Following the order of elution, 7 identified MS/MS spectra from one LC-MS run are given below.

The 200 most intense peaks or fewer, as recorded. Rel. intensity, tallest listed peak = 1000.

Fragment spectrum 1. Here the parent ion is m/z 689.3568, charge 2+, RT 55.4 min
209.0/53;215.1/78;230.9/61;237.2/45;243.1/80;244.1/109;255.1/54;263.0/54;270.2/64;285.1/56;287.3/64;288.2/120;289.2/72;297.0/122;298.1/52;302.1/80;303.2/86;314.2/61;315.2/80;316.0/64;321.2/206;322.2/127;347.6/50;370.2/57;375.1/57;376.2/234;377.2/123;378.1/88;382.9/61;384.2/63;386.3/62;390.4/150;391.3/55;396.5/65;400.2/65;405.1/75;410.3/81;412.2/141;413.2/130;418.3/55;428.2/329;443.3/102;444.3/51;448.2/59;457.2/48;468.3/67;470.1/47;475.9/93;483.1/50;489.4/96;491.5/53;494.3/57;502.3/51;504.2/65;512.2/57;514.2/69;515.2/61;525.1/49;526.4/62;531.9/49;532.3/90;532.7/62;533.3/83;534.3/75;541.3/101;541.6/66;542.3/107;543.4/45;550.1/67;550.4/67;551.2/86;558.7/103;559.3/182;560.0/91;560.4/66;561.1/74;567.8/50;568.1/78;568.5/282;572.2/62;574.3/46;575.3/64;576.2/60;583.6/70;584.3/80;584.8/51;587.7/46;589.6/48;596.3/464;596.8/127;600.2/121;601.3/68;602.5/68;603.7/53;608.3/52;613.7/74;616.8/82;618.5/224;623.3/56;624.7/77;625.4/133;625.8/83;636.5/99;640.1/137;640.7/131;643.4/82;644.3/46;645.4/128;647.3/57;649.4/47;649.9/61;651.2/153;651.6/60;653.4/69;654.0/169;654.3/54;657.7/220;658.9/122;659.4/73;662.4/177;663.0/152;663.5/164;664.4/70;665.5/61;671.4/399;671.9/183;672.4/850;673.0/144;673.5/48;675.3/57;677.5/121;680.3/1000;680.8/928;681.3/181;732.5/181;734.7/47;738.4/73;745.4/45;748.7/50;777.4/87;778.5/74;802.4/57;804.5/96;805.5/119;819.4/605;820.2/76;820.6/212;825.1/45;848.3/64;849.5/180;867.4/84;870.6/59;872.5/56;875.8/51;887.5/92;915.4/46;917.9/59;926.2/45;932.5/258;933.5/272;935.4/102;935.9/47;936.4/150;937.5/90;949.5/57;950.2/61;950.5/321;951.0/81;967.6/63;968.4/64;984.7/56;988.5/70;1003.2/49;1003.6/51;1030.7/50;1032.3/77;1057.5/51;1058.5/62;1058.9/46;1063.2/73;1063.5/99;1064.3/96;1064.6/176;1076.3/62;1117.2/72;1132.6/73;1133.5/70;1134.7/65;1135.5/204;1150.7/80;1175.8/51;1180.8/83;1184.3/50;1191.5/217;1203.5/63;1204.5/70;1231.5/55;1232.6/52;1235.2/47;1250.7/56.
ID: SVGAMLSNEVSKR - very high, 99%
Monoisotopic mass: 1376.7082 Da; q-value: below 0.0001; Protein match: Glutamate synthase [NADH] (AB1Y20_018047, A0AB34JQM8); Observed mass: 1376.699 Da
Fragment matches:
b3 244.1
y2 303.2
b4 315.2
y3 390.4
y3 iso1 391.3
y7 2+ 410.3
b5-H2O 428.2
y4 489.4
y9 2+ 532.3
b6-H2O 541.3
b6 559.3
y11 2+ 596.3
y5 618.5
precursor-H2O 2+ 680.3
y6 732.5
y7 819.4
y8 932.5
b10 988.5
b11-H2O 1057.5
b11-NH3 1058.5
y9 1063.5
y11 1191.5
b12 1203.5

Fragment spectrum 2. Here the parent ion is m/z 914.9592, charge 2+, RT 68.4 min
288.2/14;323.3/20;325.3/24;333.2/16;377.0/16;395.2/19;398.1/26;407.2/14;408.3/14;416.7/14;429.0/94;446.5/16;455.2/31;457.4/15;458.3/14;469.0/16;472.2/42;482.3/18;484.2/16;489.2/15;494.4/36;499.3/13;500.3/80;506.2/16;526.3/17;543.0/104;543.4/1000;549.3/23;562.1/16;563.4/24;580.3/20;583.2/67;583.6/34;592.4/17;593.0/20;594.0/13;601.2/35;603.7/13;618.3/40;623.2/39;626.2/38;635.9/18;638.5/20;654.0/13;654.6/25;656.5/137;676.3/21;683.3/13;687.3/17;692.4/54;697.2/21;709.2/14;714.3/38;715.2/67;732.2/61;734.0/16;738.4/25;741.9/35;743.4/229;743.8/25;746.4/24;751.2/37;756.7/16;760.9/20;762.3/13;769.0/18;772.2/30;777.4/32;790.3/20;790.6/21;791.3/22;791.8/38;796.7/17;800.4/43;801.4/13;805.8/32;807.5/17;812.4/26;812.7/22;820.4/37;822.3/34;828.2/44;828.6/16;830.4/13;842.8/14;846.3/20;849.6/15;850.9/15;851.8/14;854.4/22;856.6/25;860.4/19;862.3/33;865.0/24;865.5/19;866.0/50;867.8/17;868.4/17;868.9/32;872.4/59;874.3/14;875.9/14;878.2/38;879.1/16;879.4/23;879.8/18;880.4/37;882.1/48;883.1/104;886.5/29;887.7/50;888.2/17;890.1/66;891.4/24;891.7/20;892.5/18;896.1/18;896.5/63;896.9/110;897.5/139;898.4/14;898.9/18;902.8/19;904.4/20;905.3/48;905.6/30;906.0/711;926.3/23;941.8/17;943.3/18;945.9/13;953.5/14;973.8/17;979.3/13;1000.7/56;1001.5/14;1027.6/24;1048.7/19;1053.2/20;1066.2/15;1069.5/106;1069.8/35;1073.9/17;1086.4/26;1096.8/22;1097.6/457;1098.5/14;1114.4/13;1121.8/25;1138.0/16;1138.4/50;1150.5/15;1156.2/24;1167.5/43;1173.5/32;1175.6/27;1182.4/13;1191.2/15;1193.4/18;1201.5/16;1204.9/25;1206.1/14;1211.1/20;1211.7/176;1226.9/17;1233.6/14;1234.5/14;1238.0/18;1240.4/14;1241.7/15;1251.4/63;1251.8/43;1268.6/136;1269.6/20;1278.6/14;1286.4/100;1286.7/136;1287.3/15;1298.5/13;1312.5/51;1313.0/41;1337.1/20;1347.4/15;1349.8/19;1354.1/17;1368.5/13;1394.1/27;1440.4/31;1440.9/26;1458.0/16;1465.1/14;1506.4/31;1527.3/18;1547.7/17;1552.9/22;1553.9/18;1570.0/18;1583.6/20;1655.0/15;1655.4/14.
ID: QM[Oxidation]LGATNPQESLPGTIR - very high, 99%
Monoisotopic mass: 1827.9149 Da; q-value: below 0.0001; Protein match: Nucleoside diphosphate kinase (AB1Y20_022217, A0AB34JIY9); Observed mass: 1827.904 Da
Fragment matches:
b4-NH3 429.0
b5-NH3 500.3
y5 543.4
b6-NH3 601.2
b6 618.3
y6 656.5
b7-H2O 714.3
b7-NH3 715.2
b7 732.2
y7 743.4
b8-NH3 812.4
y8-H2O 854.4
y8 872.4
precursor-H2O 2+ 906.0
b10-NH3 1069.5
b10 1086.4
y10 1097.6
y10 iso1 1098.5
b11 1173.5
y11 1211.7
b12-H2O 1268.6
b12 1286.7

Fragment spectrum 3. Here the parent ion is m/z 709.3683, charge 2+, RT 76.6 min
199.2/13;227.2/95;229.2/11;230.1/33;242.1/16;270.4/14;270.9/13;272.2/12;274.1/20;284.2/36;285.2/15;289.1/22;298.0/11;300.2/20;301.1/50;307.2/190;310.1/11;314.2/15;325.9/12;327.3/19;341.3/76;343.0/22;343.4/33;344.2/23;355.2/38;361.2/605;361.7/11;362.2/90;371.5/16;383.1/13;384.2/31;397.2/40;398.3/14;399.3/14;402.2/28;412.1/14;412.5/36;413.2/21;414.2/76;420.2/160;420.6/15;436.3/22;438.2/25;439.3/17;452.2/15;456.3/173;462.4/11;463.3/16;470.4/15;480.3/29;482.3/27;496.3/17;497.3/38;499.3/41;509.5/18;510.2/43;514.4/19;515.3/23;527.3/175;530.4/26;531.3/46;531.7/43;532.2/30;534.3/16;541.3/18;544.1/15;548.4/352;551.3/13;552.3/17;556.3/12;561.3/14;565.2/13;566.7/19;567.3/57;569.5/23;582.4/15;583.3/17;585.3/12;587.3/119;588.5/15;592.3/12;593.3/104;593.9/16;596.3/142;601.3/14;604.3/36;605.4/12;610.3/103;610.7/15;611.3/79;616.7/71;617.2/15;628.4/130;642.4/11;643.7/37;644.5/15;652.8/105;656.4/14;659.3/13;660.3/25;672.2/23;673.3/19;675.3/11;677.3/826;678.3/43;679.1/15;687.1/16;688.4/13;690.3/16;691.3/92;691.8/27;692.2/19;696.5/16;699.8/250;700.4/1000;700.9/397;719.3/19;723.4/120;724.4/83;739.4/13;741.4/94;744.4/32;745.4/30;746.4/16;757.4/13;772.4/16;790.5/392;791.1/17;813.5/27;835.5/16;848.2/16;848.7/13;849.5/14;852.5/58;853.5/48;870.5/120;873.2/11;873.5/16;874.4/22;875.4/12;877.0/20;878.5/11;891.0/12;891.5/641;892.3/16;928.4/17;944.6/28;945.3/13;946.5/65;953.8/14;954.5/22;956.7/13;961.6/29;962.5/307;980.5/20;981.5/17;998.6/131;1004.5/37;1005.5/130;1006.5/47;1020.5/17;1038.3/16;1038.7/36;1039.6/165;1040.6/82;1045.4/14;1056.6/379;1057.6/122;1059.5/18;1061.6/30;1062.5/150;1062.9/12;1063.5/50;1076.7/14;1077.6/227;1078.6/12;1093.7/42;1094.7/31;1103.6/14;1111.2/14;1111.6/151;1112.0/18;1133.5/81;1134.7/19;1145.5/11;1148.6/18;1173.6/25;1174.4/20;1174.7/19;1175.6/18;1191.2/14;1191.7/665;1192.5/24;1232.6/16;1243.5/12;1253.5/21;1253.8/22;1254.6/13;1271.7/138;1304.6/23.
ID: ILNDATIEQLC[Carbamidomethyl]K - very high, 99%
Monoisotopic mass: 1416.7283 Da; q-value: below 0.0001; Protein match: Delta-aminolevulinic acid dehydratase (AB1Y20_021214, A0AB34JJ04); Observed mass: 1416.722 Da
Fragment matches:
b2 227.2
y2 307.2
b3 341.3
y3 420.2
b4-H2O 438.2
b4 456.3
a5 499.3
b5 527.3
y4-NH3 531.3
y4 548.4
y10-H2O 2+ 587.3
y10 2+ 596.3
b6-H2O 610.3
b6 628.4
y11 2+ 652.8
y5-NH3 660.3
y5 677.3
y5 iso1 678.3
precursor-H2O 2+ 700.4
b7-H2O 723.4
b7 741.4
y6 790.5
b8-H2O 852.5
b8 870.5
y7 891.5
y7 iso1 892.3
y8-H2O 944.6
y8 962.5
b9 998.6
y9 1077.6
y9 iso1 1078.6
b10-H2O 1093.7
b10 1111.6
y10-H2O 1173.6
y10 1191.7
b11 1271.7
y11 1304.6

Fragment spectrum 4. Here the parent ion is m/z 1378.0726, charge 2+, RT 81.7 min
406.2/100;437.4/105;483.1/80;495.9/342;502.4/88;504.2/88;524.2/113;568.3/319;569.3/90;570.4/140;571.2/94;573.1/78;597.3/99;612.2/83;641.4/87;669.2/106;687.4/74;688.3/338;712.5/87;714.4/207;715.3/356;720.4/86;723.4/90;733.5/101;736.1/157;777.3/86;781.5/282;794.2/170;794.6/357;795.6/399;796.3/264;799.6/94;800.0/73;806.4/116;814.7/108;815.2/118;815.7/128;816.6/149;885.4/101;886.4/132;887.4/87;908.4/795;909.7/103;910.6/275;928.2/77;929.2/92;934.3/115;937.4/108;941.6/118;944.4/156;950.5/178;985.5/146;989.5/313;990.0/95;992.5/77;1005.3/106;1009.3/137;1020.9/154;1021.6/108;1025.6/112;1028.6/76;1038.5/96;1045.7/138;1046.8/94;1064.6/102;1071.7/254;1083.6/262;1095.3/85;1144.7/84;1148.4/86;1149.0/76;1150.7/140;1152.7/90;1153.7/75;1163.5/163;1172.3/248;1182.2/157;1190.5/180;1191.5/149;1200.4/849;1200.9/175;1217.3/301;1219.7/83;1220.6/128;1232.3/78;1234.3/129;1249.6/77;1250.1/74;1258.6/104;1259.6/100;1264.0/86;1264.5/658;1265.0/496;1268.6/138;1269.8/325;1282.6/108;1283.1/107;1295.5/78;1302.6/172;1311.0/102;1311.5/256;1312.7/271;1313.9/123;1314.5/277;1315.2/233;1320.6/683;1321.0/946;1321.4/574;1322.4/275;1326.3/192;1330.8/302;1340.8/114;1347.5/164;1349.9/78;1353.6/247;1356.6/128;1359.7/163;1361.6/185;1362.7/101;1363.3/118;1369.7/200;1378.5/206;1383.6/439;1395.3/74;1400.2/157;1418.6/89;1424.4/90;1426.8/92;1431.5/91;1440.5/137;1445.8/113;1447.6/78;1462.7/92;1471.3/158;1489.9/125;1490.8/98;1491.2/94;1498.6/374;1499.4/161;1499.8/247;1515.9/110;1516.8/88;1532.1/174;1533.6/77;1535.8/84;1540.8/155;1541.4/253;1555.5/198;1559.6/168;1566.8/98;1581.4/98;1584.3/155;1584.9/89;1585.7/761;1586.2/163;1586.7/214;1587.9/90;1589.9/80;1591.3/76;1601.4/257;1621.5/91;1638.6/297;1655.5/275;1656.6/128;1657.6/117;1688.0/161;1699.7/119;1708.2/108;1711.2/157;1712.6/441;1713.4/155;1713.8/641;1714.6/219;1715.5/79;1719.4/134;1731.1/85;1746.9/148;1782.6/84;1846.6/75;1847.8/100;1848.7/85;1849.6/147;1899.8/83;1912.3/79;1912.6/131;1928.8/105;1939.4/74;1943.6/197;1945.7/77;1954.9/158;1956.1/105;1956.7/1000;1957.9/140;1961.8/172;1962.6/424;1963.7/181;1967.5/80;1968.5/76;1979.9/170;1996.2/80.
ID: DLKPDC[Carbamidomethyl]AGWGASGEC[Carbamidomethyl]NENPEYMVR - high, 90%
Monoisotopic mass: 2754.1472 Da; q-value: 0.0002; Protein match: ShKT domain-containing protein (AB1Y20_021175, A0AB34JKS4); Observed mass: 2754.131 Da
Fragment matches:
y4 568.3
y6 794.6
y7 908.4
b9-H2O 1025.6
b10-NH3 1083.6
y21 2+ 1200.4
b12 1258.6
b12 iso1 1259.6
y22 2+ 1264.5
y10 1311.5
y23 2+ 1321.0
y11 1440.5
y14 1655.5
y14 iso1 1656.6
y15 1712.6
y15 iso1 1713.4
b17 1847.8
b17 iso1 1848.7
b18 1961.8

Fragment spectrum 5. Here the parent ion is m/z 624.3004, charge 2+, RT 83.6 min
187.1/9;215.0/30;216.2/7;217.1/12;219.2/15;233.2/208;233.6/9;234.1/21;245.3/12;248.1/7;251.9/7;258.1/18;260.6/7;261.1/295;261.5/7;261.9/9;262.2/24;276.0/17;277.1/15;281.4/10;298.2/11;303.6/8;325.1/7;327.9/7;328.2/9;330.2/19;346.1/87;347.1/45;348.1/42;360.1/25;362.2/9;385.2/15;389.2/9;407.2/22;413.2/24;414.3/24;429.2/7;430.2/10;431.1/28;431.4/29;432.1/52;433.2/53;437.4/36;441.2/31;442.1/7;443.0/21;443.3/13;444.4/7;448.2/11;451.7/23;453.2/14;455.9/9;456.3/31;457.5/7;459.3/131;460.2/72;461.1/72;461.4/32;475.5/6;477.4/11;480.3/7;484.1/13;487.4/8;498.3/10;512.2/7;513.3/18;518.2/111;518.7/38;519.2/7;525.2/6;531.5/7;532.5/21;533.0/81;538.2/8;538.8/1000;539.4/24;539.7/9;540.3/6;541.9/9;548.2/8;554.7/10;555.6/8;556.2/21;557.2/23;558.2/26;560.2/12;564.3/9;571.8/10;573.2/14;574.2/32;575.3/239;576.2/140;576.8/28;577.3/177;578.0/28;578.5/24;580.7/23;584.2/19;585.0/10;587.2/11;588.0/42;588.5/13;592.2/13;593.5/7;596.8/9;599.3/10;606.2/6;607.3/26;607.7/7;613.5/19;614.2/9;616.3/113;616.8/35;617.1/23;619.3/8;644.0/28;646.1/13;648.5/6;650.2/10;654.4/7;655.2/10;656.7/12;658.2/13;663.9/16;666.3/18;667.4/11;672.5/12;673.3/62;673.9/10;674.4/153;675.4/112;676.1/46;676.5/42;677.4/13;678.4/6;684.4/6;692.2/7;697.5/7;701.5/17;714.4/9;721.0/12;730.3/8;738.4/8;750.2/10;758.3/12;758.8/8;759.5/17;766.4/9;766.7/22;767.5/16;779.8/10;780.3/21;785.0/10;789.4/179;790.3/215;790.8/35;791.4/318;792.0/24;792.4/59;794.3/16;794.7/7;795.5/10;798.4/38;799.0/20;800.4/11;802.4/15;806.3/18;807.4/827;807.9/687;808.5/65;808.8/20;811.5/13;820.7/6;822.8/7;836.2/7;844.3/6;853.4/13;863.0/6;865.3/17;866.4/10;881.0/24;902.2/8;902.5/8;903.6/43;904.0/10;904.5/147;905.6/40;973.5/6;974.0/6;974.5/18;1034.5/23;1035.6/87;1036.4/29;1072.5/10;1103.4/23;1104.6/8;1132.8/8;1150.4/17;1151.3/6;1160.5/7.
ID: VDMLDVPAMEK - high, 90%
Monoisotopic mass: 1246.5937 Da; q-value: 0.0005; Protein match: UDP-glucose 4-epimerase (AB1Y20_008199, A0AB34IWI2); Observed mass: 1246.586 Da
Fragment matches:
b2 215.0
b3 346.1
y3 407.2
b4-H2O 441.2
b4-H2O iso1 442.1
y8 2+ 451.7
b4 459.3
b5-H2O 556.2
y5-NH3 558.2
b5 574.2
y5 575.3
precursor-NH3 2+ 616.3
b6 673.3
y6 674.4
y7 789.4

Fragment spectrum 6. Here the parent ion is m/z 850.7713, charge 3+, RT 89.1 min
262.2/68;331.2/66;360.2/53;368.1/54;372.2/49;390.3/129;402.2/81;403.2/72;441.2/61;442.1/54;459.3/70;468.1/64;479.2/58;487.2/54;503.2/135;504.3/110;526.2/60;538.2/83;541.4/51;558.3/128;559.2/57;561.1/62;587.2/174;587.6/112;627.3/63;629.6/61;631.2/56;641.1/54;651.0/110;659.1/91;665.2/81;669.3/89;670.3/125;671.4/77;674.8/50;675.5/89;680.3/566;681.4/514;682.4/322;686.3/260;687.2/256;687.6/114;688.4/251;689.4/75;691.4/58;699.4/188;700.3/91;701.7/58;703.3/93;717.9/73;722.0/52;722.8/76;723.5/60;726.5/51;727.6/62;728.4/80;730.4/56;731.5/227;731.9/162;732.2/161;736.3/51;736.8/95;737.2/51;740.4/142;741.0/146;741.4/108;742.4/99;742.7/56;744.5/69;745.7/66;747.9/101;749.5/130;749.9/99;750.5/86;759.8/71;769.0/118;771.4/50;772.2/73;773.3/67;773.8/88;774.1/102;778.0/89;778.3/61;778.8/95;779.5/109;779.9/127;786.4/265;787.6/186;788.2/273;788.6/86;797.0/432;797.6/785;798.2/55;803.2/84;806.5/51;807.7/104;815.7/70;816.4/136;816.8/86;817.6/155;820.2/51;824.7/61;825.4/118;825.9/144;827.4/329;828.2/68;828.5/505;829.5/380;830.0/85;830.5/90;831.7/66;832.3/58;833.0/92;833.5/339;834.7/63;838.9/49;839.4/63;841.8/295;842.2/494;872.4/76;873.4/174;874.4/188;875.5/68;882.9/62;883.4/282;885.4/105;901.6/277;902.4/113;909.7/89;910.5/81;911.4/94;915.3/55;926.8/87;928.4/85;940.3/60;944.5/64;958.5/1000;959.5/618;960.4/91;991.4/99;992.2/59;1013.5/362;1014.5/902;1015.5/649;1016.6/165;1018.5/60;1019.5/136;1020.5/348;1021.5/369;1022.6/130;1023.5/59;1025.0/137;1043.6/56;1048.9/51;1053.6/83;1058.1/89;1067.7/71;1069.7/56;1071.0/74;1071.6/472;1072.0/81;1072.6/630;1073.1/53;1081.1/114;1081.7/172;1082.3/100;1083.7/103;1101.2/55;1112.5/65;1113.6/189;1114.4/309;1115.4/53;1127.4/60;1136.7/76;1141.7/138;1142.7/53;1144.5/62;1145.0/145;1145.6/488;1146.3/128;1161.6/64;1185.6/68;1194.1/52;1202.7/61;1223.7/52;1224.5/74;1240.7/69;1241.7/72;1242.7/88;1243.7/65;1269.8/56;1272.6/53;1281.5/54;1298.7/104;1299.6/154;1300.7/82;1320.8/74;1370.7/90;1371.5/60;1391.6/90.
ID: SGGVHVAGNVISGSGSILGDSPVLQDK - high, 90%
Monoisotopic mass: 2549.3085 Da; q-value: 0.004; Protein match: SPRY domain-containing protein (AB1Y20_007612, A0AB34IVQ7); Observed mass: 2549.292 Da
Fragment matches:
y2 262.2
y3 390.3
y4 503.2
b8 or y13 2+ 665.2
y6 699.4
y6 iso1 700.3
y15 2+ 736.8
b17 2+ 740.4
b9 779.5
y7 786.4
b18 2+ 797.0
b19 2+ 825.4
y8 901.6
b21 2+ 926.8
y9 958.5
y9 iso1 959.5
y10-H2O 1053.6
y10 1071.6
b24 2+ 1081.1
b25 2+ 1145.6

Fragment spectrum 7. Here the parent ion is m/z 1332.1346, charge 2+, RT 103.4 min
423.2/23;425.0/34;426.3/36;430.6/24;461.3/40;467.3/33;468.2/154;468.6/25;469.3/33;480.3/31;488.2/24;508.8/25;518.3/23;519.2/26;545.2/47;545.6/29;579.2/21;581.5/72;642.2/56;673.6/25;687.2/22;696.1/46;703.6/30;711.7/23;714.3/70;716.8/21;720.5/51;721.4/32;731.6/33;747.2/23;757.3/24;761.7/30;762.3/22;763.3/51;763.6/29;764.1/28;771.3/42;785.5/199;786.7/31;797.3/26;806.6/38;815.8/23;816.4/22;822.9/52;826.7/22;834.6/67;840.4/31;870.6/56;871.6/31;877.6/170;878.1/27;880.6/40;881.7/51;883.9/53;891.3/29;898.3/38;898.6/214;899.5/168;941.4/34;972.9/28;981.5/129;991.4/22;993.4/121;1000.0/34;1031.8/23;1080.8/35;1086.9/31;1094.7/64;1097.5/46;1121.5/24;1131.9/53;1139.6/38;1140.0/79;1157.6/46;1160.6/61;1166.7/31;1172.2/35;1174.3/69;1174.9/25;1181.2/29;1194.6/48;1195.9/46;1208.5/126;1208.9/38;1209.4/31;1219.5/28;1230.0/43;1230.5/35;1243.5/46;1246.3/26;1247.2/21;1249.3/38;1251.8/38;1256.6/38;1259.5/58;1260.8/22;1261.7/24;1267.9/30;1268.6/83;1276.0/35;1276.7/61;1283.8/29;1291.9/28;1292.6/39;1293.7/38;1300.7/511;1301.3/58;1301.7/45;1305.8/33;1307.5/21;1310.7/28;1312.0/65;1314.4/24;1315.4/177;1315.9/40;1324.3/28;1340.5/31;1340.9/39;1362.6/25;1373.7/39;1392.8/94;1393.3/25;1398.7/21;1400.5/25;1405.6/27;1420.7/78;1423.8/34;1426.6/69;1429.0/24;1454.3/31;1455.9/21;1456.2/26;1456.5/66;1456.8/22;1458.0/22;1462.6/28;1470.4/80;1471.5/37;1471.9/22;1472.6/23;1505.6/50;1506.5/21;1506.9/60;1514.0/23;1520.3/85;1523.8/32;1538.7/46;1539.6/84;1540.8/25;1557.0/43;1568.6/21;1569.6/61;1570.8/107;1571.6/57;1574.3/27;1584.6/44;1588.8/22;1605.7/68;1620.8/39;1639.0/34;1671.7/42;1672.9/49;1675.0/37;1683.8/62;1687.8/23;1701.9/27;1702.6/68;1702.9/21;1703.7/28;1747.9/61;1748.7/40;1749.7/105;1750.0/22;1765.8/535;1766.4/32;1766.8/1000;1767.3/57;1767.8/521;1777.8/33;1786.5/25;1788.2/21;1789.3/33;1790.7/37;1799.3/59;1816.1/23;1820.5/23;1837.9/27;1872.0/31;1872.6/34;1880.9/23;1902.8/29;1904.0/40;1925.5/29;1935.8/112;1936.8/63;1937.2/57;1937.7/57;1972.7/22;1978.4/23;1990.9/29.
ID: LPSGLIM[Oxidation]GLPVVM[Oxidation]DTDDDSITEGQK - very high, 99%
Monoisotopic mass: 2662.2718 Da; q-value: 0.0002; Protein match: sulfate adenylyltransferase (AB1Y20_018687, A0AB34JS56); Observed mass: 2662.255 Da
Fragment matches:
y4 461.3
b5 468.2
b6 581.5
b8 785.5
b8 iso1 786.7
a9 870.6
y8 877.6
b9-H2O 880.6
b9 898.6
b11 1094.7
y11 1208.5
b13 1340.9
b14 1455.9
y13 1470.4
y13 iso1 1471.5
b15 1557.0
y16 1765.8
y18 1935.8
y18 iso1 1936.8

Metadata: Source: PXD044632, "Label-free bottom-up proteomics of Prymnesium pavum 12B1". The sample under study is from Prymnesium parvum. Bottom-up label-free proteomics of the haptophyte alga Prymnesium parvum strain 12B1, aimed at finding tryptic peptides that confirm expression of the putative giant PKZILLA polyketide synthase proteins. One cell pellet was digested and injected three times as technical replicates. Conditions of this sample: strain: 12B1; material: lyophilized cell pellet; extract: tryptic peptides (urea/SDS lysate). Proteolysis was carried out with trypsin. Acquisition details: instrument Orbitrap Fusion, fragmentation CID. Expect fragment mass errors of up to 0.5 m/z.